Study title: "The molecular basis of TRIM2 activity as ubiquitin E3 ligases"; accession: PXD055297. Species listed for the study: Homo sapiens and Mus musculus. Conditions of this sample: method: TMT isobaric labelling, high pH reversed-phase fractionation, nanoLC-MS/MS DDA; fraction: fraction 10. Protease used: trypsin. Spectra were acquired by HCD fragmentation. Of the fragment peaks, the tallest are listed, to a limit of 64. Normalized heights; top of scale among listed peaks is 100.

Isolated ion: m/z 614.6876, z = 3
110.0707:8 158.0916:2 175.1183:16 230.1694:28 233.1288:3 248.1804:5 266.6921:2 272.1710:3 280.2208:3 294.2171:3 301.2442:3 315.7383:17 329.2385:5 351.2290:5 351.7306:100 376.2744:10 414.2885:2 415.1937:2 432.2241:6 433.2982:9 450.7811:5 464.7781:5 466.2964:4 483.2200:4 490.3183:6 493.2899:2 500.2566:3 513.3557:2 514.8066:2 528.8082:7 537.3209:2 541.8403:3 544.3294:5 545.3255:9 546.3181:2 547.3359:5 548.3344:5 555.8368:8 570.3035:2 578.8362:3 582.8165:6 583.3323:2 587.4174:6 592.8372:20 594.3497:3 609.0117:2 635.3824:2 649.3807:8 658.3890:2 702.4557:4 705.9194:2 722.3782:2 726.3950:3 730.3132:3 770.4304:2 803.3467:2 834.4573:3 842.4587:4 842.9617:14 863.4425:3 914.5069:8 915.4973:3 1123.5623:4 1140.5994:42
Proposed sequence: (tmt)-K(tmt)DPEGAQILQER
Probability: 0.99
Not ruled out: none close
Modifications: a TMT 6/10/11-plex tag on the N-terminus and a TMT 6/10/11-plex tag on K1 | Formula: C74[13C]8H138N20[15N]2O25 | Calculated monoisotopic mass: 1841.0413 Da | Mass error: -0.2 ppm | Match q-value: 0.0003 | Species: Mus musculus | Measured neutral mass: 1841.041 Da
Annotated peaks:
175.1183	y(1)
432.2241	y(3)
658.3890	y(5)
914.5069	y(8)
1140.5994	y(10)
294.2171	b(1)²⁺
702.4557	b(2)
351.7306	b(2)²⁺
464.7781	b(4)²⁺
493.2899	b(5)²⁺
528.8082	b(6)²⁺
592.8372	b(7)²⁺
649.3807	b(8)²⁺
705.9194	b(9)²⁺
158.0916	y(1)-NH3
415.1937	y(3)-NH3
1123.5623	y(10)-NH3
609.0117	p-NH3³⁺
483.2200	internal-PEGAQ
230.1694	whole tag